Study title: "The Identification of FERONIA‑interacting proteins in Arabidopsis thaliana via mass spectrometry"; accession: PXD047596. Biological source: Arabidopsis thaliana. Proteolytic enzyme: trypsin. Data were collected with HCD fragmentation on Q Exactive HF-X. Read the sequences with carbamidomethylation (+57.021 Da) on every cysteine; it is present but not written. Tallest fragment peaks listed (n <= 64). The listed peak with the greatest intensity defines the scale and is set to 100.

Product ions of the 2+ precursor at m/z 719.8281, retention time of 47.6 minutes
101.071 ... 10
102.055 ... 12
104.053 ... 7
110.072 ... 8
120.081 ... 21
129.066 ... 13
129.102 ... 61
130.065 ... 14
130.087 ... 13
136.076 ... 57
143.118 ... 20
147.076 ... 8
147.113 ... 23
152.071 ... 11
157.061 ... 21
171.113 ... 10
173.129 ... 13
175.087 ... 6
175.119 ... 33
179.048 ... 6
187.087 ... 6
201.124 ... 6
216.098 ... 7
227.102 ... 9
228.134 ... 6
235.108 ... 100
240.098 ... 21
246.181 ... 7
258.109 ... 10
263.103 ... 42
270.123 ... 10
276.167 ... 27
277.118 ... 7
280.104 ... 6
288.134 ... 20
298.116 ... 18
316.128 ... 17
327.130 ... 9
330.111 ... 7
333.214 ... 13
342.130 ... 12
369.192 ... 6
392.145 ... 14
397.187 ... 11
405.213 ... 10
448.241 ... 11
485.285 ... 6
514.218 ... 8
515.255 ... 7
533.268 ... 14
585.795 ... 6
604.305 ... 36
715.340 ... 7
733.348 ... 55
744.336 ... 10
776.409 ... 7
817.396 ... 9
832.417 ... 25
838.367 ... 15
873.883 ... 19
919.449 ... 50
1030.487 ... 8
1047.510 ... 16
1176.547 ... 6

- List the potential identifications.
  DFEQSVEAQETR
Assignment confidence: 99%
Runners-up: none in contention

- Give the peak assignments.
  175.119 is y1; 276.167 is y2; 405.213 is y3; 533.268 is y4; 604.305 is y5; 733.348 is y6; 832.417 is y7; 919.449 is y8; 1047.510 is y9; 1176.547 is y10; 263.103 is b2; 392.145 is b3; 515.255 is y4-H2O; 715.340 is y6-H2O; 1030.487 is y9-NH3; 235.108 is a2; 216.098 is internal QS; 240.098 is internal EQ-H2O; 258.109 is internal EQ; 277.118 is internal FE; 101.071 is Imm-Q; 102.055 is Imm-E; 120.081 is Imm-F

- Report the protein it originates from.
  V-type proton ATPase subunit C (VHA-C, Q9SDS7), residues 249 to 260; number of other genes with the same peptide: 1.

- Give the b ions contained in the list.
  b2 and b3.

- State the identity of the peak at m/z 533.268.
  That peak, m/z 533.268, is y4: the last 4 residues (QETR), charge 1+.